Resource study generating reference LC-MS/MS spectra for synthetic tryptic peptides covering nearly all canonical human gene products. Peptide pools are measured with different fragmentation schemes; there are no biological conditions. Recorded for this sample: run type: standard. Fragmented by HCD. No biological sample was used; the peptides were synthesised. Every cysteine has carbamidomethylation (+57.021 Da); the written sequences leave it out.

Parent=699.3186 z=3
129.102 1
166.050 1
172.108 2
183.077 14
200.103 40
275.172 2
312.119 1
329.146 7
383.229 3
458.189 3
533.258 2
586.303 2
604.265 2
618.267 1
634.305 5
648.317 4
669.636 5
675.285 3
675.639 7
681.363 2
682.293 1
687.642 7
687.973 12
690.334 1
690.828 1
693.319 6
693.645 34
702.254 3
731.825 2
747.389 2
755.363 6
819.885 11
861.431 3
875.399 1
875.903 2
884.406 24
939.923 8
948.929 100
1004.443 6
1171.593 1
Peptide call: AQEEEDVRDYNLTEEQK [0.99]
PTMs: none; Calculated monoisotopic mass: 2094.9342 Da; Precursor mass error: -0.1 ppm
Peak annotations: y1-H2O = 129.102 | a2 = 172.108 | b2-NH3 = 183.077 | b2 = 200.103 | y2 = 275.172 | b3-NH3 = 312.119 | b3 = 329.146 | b4 = 458.189 | y4 = 533.258 | b10 2+ = 618.267 | y5 = 634.305 | y10 2+ = 648.317 | b11 2+ = 675.285 | y16 3+ = 675.639 | parent-H2O 3+ = 693.319 | parent-NH3 3+ = 693.645 | b6 = 702.254 | b12 2+ = 731.825 | y6 = 747.389 | y12 2+ = 755.363 | y13 2+ = 819.885 | y7 = 861.431 | y14-H2O 2+ = 875.399 | y14-H2O 2+ M+1 = 875.903 | y14 2+ = 884.406 | y15-H2O 2+ = 939.923 | y15 2+ = 948.929 | y16-NH3 2+ = 1004.443